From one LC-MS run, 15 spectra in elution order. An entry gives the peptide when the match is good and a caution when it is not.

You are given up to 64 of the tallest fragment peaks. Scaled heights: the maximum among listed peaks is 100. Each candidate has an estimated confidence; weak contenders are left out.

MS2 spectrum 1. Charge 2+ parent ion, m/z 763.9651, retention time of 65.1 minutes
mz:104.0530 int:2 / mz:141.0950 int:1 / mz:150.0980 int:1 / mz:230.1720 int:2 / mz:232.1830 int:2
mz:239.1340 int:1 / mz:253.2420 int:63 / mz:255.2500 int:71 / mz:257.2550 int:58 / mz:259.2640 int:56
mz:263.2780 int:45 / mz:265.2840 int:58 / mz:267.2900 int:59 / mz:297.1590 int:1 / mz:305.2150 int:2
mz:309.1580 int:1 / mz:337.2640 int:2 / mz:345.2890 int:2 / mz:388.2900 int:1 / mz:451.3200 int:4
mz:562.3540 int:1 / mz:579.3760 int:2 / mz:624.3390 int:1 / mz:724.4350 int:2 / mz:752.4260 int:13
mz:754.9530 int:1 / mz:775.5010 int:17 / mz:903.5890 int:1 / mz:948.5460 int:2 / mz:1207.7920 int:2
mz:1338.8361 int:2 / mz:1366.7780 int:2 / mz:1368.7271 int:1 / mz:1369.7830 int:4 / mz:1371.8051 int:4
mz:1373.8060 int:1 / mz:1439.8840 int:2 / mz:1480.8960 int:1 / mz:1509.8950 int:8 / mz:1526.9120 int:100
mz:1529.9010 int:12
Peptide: STMK[TMTpro]PVQK[TMTpro] - 90%
Monoisotopic mass: 1525.9147 Da
Precursor error: +0.6 ppm
Observed mass: 1525.916 Da
Ion assignments: 104.0530 M immonium; 305.2150 intact tag; 451.3200 y1; 562.3540 y2-NH3; 579.3760 y2; 724.4350 a4; 752.4260 b4; 754.9530 precursor-H2O²⁺; 775.5010 y4; 948.5460 b6; 1207.7920 y5; 1338.8361 y6; 1439.8840 y7; 1526.9120 precursor

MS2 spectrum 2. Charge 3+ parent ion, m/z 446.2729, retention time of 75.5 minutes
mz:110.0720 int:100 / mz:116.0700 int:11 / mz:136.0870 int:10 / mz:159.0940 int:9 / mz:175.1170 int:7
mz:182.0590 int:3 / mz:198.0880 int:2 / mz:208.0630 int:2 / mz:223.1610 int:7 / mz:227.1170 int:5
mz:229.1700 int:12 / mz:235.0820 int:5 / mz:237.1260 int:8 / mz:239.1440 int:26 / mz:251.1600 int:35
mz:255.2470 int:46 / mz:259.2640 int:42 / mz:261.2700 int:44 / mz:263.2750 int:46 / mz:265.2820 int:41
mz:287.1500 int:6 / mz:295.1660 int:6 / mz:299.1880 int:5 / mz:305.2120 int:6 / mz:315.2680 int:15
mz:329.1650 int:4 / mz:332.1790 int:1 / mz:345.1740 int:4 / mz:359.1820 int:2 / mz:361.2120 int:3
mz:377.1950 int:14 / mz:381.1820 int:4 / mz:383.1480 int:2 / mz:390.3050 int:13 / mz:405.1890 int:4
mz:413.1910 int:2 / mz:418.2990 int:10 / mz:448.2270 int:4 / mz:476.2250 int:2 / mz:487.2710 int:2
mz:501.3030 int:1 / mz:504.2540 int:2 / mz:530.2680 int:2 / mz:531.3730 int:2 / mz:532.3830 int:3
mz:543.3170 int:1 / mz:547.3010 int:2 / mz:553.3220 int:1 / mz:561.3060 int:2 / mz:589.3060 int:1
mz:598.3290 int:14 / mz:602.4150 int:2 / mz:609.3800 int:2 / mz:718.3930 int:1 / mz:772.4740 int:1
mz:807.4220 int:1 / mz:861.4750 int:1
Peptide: no peptide assigned
Observed mass: 1335.797 Da

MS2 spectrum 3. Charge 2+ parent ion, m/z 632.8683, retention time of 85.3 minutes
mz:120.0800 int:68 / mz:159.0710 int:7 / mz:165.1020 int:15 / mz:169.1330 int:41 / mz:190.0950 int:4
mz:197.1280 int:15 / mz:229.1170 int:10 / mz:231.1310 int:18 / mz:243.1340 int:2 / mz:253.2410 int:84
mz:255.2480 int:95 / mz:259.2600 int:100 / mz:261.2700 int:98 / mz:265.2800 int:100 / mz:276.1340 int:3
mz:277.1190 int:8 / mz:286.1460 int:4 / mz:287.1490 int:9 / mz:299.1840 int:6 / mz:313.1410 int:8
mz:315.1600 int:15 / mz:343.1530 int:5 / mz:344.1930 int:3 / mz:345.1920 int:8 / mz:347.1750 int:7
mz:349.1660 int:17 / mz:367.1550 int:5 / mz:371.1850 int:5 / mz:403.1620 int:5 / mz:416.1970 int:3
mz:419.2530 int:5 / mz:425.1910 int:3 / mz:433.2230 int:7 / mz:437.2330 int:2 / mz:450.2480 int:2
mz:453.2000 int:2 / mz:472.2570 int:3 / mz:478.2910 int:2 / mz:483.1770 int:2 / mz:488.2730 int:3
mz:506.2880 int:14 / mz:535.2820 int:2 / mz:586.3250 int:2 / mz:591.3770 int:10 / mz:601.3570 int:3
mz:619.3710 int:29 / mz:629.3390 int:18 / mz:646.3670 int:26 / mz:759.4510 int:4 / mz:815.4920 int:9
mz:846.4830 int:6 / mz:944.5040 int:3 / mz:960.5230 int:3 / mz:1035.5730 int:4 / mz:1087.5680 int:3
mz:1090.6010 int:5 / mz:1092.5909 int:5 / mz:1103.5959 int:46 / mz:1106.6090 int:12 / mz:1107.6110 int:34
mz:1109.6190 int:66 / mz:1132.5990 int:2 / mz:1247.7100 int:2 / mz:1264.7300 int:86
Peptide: [TMTpro]-NSIPVFQR - 70%
Observed mass: 1263.722 Da
Ion assignments: 120.0800 F immonium; 286.1460 y2-NH3; 419.2530 b1; 433.2230 y3-NH3; 450.2480 y3; 478.2910 a2; 488.2730 b2-H2O; 506.2880 b2; 591.3770 a3; 601.3570 b3-H2O; 619.3710 b3; 629.3390 y5-NH3; 646.3670 y5; 759.4510 y6; 815.4920 b5; 846.4830 y7; 1090.6010 b7; 1264.7300 precursor

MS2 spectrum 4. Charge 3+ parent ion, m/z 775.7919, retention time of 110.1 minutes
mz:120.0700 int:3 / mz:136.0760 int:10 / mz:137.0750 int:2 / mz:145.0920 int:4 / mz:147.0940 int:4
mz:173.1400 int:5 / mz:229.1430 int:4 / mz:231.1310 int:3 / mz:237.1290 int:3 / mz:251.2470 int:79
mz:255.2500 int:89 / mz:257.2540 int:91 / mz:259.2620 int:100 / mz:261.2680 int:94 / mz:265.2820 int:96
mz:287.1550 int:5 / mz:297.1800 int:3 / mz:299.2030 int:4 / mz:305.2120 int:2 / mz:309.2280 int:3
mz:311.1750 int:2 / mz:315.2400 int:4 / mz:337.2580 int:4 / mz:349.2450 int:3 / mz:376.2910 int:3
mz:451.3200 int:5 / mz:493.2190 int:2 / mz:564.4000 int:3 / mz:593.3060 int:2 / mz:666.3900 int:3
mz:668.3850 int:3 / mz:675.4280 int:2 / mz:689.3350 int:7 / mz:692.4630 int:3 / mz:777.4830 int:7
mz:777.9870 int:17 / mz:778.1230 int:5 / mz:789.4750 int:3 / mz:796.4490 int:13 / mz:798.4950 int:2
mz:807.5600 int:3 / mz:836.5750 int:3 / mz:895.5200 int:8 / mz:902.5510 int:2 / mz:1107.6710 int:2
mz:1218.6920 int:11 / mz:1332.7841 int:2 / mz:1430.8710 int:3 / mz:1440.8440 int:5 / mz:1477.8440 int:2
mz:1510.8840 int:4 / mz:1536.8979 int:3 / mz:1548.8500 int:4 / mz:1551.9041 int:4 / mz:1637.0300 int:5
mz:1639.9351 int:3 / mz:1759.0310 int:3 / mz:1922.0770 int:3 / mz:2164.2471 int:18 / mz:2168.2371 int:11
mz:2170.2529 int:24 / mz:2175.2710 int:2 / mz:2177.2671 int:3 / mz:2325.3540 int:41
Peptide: [TMTpro]-VYTAGVVLPK[TMTpro]PVGTC[Carbamidomethyl]R - 90%
Monoisotopic mass: 2324.3536 Da
Precursor error: +0.1 ppm
Observed mass: 2324.354 Da
Ion assignments: 136.0760 Y immonium; 305.2120 intact tag; 376.2910 a1; 493.2190 y4; 666.3900 y9²⁺; 668.3850 b3; 689.3350 y6; 796.4490 b5; 895.5200 b6; 1107.6710 b8; 1218.6920 y8; 1637.0300 b10; 1639.9351 y13-H2O; 1759.0310 y14; 1922.0770 y15; 2325.3540 precursor

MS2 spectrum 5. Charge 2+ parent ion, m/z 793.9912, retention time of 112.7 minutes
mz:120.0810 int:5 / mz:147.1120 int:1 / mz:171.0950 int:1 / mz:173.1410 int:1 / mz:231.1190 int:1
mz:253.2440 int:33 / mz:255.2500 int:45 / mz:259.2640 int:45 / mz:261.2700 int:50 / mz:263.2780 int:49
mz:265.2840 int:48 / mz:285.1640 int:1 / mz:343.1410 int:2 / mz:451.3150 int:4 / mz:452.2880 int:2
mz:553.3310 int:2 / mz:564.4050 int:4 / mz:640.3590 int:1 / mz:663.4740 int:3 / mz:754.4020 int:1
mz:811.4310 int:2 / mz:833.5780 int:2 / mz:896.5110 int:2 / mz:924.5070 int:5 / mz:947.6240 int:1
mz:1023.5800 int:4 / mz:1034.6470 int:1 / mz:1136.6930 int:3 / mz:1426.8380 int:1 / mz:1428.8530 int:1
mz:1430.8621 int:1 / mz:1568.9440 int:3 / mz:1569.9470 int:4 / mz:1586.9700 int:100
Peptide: [TMTpro]-FTSNGLVIK[TMTpro] - 90%
Monoisotopic mass: 1585.9689 Da
Precursor error: -0.6 ppm
Observed mass: 1585.968 Da
Ion assignments: 120.0810 F immonium; 451.3150 y1; 452.2880 b1; 553.3310 b2; 564.4050 y2; 640.3590 b3; 663.4740 y3; 754.4020 b4; 811.4310 b5; 833.5780 y5; 896.5110 a6; 924.5070 b6; 947.6240 y6; 1023.5800 b7; 1034.6470 y7; 1586.9700 precursor

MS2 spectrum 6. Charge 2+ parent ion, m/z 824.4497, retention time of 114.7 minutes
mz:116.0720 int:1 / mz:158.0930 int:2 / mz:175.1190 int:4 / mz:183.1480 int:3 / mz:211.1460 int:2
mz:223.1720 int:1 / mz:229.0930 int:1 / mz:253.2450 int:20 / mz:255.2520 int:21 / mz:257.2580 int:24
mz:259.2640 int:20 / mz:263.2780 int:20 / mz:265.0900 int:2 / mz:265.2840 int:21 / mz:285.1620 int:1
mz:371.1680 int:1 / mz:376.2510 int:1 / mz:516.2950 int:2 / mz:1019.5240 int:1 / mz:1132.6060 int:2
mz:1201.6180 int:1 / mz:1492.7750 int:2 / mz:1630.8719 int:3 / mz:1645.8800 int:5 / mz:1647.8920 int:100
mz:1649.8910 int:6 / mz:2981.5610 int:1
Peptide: [TMTpro]-AAANC[Carbamidomethyl]INIPLMR - 90%
Monoisotopic mass: 1646.8921 Da
Precursor error: -4.4 ppm
Observed mass: 1646.885 Da
Ion assignments: 158.0930 y1-NH3; 175.1190 y1; 376.2510 b1; 516.2950 y4; 1019.5240 b7; 1132.6060 b8; 1201.6180 y10; 1647.8920 precursor

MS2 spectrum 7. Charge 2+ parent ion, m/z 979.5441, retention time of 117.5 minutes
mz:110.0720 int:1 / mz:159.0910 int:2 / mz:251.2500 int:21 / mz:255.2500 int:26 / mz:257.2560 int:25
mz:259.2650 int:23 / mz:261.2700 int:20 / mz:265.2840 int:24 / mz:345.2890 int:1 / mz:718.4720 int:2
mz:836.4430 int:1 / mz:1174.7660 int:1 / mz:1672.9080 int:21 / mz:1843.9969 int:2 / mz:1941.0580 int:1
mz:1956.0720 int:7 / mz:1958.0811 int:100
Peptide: [TMTpro]-GQIC[Carbamidomethyl]WYQK[TMTpro]PGI - 60%
Observed mass: 1957.074 Da
Ion assignments: 159.0910 W immonium; 718.4720 y4; 1672.9080 b8; 1958.0811 precursor

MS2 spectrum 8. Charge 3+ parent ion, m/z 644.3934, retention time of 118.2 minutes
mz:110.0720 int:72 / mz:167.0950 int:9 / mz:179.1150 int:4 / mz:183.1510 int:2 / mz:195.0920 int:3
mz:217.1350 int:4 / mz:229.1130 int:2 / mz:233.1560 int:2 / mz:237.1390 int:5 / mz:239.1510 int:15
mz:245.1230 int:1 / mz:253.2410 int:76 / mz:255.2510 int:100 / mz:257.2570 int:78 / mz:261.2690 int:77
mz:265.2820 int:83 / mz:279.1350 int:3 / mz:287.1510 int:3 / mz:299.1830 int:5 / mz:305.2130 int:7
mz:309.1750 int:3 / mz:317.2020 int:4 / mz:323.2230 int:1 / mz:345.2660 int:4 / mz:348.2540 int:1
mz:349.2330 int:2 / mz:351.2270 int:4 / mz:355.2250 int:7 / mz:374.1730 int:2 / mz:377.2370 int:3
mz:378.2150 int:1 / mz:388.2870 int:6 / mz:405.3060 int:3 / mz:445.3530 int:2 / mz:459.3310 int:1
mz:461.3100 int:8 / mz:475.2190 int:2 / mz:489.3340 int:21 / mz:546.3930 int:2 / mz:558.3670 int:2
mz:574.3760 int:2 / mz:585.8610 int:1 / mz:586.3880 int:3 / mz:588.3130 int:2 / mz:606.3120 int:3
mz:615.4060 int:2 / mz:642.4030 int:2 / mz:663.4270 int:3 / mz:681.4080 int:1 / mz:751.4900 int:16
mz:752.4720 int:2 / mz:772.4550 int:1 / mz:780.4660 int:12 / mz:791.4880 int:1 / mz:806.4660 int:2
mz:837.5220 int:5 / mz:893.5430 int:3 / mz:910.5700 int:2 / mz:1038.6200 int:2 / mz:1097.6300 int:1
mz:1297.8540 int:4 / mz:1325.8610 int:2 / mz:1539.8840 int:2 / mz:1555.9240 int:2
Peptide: [TMTpro]-ALPGHLK[TMTpro]PFETL - 60%
Observed mass: 1930.158 Da
Ion assignments: 110.0720 H immonium; 305.2130 intact tag; 348.2540 a1; 489.3340 b2; 586.3880 b3; 588.3130 y5-H2O; 606.3120 y5; 663.4270 b7²⁺; 752.4720 a5; 780.4660 b5; 893.5430 b6; 1038.6200 y6; 1297.8540 a7; 1325.8610 b7; 1555.9240 y11

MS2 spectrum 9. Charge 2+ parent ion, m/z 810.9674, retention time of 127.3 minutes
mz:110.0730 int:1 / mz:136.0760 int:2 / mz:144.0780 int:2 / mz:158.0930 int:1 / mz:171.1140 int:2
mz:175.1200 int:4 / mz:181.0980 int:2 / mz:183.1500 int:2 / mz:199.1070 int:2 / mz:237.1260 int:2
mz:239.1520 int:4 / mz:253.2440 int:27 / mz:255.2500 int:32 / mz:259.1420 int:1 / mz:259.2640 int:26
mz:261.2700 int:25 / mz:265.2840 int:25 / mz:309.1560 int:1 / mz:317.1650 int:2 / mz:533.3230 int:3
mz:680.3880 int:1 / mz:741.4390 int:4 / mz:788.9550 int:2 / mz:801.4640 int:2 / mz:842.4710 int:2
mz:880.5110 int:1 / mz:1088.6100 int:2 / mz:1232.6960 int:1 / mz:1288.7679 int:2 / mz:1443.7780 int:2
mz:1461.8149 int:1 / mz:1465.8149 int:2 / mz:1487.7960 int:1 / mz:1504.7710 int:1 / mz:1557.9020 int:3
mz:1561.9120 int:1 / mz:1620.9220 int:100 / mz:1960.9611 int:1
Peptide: [TMTpro]-LDFVTPTPLGTR - 90%
Monoisotopic mass: 1619.9207 Da
Precursor error: -0.3 ppm
Observed mass: 1619.920 Da
Ion assignments: 158.0930 y1-NH3; 175.1200 y1; 259.1420 y2-NH3; 533.3230 b2; 680.3880 b3; 741.4390 y7; 842.4710 y8; 880.5110 b5; 1088.6100 y10; 1288.7679 b9; 1620.9220 precursor

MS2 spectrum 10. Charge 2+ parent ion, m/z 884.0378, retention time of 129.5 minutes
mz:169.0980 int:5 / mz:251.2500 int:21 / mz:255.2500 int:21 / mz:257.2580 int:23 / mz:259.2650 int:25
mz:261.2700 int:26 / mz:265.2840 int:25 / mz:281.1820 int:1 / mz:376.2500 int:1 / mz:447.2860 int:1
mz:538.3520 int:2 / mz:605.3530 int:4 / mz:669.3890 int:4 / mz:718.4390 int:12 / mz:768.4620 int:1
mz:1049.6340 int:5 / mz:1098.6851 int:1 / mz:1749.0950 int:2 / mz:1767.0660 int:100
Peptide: [TMTpro]-AASALPALVMSK[TMTpro] - 90%
Monoisotopic mass: 1766.0621 Da
Precursor error: -0.6 ppm
Observed mass: 1766.061 Da
Ion assignments: 376.2500 b1; 447.2860 b2; 538.3520 y2; 605.3530 b4; 669.3890 y3; 718.4390 b5; 768.4620 y4; 1049.6340 y7; 1098.6851 b9; 1767.0660 precursor

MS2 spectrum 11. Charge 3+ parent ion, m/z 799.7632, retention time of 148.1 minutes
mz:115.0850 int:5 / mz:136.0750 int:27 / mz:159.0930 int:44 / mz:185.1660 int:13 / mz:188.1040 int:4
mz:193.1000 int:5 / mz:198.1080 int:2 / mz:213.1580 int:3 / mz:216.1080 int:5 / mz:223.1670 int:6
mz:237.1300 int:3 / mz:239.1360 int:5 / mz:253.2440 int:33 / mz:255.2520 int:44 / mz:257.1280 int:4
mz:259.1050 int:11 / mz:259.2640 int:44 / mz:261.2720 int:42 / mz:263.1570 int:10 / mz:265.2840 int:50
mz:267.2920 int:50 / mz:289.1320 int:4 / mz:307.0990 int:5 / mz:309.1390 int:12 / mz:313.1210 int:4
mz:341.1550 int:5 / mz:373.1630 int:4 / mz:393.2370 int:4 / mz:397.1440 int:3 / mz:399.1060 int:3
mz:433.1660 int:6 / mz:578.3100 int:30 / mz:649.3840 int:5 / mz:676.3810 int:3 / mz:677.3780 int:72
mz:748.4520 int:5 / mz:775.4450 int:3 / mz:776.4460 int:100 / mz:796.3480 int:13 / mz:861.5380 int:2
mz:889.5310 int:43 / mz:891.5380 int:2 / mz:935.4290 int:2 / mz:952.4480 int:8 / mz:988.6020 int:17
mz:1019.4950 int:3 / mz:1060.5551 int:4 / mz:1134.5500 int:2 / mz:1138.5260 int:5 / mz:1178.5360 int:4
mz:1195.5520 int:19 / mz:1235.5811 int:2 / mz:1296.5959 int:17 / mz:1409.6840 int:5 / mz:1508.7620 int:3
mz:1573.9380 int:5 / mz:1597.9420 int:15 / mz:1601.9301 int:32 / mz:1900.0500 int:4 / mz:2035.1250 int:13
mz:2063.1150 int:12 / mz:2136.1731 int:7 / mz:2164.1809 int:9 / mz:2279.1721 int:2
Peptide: [TMTpro]-TGDVVIVLTGWRPGSGYTNT - 99%
Monoisotopic mass: 2396.2661 Da
Precursor error: +0.7 ppm
Observed mass: 2396.268 Da
Ion assignments: 136.0750 Y immonium; 159.0930 W immonium; 185.1660 int VI-CO; 213.1580 int VI; 578.3100 b3; 649.3840 a4; 677.3780 b4; 748.4520 a5; 776.4460 b5; 796.3480 y8; 861.5380 a6; 889.5310 b6; 935.4290 y9-NH3; 952.4480 y9; 988.6020 b7; 1138.5260 y10; 1195.5520 y11; 1296.5959 y12; 1409.6840 y13; 1508.7620 y14; 1573.9380 a12; 1601.9301 b12; 1900.0500 b16; 2035.1250 a17; 2063.1150 b17; 2136.1731 a18; 2164.1809 b18

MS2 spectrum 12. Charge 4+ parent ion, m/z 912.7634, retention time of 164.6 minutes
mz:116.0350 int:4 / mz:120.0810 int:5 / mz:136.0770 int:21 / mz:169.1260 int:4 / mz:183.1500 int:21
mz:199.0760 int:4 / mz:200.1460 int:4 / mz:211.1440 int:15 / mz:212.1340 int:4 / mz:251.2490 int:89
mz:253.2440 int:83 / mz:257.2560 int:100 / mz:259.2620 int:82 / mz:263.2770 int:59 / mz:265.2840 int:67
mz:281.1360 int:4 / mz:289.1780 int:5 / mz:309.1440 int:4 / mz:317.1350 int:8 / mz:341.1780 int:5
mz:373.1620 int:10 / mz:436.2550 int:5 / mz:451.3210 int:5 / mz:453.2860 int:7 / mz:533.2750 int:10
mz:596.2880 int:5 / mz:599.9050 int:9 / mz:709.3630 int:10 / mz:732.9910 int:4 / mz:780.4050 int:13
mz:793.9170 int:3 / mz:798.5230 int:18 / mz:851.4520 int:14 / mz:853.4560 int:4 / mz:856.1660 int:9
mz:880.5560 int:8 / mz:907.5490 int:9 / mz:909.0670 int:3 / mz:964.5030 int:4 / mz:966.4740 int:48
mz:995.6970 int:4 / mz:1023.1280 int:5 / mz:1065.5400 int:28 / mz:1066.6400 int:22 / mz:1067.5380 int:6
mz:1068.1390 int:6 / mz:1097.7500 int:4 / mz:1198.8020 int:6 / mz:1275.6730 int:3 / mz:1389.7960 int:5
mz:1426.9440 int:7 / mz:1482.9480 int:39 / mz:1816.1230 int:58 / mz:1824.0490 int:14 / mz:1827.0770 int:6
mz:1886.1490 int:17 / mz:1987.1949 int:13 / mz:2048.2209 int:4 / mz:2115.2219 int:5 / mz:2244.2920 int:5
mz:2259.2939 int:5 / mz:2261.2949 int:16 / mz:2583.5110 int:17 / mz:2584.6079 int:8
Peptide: no peptide assigned
Observed mass: 3647.024 Da

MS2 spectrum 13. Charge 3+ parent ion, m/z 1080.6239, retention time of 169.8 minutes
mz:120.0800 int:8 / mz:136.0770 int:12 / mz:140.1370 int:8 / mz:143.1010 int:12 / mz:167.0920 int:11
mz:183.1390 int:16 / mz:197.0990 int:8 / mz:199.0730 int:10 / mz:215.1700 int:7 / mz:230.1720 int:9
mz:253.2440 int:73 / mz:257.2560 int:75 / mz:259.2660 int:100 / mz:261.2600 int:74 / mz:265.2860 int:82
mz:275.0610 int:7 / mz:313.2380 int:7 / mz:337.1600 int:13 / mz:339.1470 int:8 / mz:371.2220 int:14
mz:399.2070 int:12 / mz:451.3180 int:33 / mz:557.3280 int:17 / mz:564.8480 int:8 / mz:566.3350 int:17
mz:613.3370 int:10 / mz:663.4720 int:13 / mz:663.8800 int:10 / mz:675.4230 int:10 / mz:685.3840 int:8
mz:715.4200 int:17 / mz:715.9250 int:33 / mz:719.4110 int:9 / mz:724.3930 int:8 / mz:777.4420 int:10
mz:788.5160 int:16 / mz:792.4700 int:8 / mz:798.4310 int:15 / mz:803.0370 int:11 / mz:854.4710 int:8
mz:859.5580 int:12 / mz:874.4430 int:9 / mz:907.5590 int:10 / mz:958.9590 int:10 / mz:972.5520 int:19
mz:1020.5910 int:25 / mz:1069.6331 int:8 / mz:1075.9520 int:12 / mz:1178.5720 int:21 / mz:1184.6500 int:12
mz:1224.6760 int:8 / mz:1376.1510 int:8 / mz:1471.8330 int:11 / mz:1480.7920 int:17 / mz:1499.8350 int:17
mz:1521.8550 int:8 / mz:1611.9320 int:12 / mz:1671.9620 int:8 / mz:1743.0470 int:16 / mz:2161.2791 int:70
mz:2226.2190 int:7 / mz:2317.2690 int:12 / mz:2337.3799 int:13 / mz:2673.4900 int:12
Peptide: [TMTpro]-TGVLLANGTLNASILNSLYNENLVK[TMTpro] - 90%
Monoisotopic mass: 3238.8422 Da
Precursor error: +2.4 ppm
Observed mass: 3238.850 Da
Ion assignments: 136.0770 Y immonium; 451.3180 y1; 663.4720 y3; 675.4230 b4; 788.5160 b5; 859.5580 b6; 1020.5910 y6; 1480.7920 y10-NH3; 1499.8350 b13-NH3; 1611.9320 b14-H2O; 1743.0470 b15; 2317.2690 b20-NH3; 2673.4900 b23-NH3

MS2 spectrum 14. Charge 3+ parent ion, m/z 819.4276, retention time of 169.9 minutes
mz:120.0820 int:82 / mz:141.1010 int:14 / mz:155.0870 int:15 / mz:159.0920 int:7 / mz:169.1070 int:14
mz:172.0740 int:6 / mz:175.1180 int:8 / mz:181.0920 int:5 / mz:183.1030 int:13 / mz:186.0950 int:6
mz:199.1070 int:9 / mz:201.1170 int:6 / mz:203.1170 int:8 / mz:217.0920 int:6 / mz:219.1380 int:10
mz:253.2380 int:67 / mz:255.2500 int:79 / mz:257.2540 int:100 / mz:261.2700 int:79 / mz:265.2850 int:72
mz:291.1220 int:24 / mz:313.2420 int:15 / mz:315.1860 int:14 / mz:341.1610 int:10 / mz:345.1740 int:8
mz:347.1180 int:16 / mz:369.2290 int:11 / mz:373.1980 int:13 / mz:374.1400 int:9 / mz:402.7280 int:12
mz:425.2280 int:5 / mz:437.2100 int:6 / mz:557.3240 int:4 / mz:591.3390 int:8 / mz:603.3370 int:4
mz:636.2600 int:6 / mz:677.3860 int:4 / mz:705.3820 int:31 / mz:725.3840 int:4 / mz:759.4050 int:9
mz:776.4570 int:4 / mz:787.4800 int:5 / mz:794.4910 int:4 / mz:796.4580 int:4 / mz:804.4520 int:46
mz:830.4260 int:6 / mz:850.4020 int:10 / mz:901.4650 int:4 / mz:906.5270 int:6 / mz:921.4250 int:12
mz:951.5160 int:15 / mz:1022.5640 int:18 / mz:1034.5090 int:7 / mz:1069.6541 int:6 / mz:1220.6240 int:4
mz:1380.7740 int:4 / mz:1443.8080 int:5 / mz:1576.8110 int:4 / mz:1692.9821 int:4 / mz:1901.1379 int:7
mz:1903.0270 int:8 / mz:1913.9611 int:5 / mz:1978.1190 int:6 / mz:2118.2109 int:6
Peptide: [TMTpro]-TQGNVFATDAILATLMSC[Carbamidomethyl]T[Dehydrated]R - 50% or [TMTpro]-TQGNVFATDAILATLMS[Dehydrated]C[Carbamidomethyl]TR - 30% or [TMTpro]-TQGNVFATDAILAT[Dehydrated]LMSC[Carbamidomethyl]TR - 5%
Source protein: Eukaryotic translation initiation factor 3 subunit D (Eif3d, A0A061IEG5)
Residues: 241-260
Observed mass: 2455.261 Da
Ion assignments (first sequence): 120.0820 F immonium; 175.1180 y1; 591.3390 b3; 636.2600 y5; 677.3860 a4; 705.3820 b4; 776.4570 a5; 804.4520 b5; 921.4250 y8; 951.5160 b6; 1022.5640 b7; 1034.5090 y9; 1220.6240 b9-H2O

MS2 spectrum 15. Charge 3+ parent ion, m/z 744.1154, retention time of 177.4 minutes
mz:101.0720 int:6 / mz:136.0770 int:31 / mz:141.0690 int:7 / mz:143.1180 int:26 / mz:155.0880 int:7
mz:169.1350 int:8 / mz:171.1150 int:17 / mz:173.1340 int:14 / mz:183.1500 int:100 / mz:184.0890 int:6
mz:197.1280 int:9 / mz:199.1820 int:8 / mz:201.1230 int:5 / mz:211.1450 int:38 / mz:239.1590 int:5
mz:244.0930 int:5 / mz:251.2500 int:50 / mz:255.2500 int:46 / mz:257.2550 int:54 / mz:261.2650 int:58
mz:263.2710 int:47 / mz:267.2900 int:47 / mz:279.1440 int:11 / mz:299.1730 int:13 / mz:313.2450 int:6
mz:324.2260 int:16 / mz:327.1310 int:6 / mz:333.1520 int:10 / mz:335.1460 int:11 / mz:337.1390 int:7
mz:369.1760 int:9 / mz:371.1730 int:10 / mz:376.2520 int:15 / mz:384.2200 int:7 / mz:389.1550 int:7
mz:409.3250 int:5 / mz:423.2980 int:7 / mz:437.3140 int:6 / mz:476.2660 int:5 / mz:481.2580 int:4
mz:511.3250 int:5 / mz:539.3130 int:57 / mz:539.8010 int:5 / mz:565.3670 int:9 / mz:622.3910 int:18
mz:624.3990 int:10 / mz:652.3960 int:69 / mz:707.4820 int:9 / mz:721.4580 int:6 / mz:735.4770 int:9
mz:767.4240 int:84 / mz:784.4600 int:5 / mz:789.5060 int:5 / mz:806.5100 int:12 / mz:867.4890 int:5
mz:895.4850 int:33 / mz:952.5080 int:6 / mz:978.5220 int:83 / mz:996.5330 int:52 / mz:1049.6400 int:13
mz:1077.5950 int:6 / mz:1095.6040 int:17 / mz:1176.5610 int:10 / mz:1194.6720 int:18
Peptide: [TMTpro]-AYLDQTVVPILLQGLAVL - 90%
Monoisotopic mass: 2229.3309 Da
Precursor error: -2.9 ppm
Source protein: Protein dpy-30 homolog (Dpy30, G3HEW0)
Residues: 55-72
Observed mass: 2229.324 Da
Ion assignments: 101.0720 Q immonium; 136.0770 Y immonium; 299.1730 int LQG; 324.2260 int PIL; 376.2520 b1; 423.2980 int VPIL; 437.3140 int PILL; 511.3250 a2; 539.3130 b2; 565.3670 int PILLQ; 622.3910 int PILLQG; 624.3990 a3; 652.3960 b3; 767.4240 b4; 867.4890 a5; 895.4850 b5; 978.5220 b6-H2O; 996.5330 b6; 1077.5950 b7-H2O; 1095.6040 b7; 1194.6720 b8

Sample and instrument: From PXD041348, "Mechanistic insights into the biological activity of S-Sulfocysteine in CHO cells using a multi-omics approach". Organism: Cricetulus griseus. Experimental condition: run type: fraction series; strain: CHO-K1 GS; material: cells; extract: tryptic peptides, high pH reversed-phase fraction; fraction: fraction 4. Proteolytic enzyme: trypsin. What were the spectra measured on? timsTOF Pro.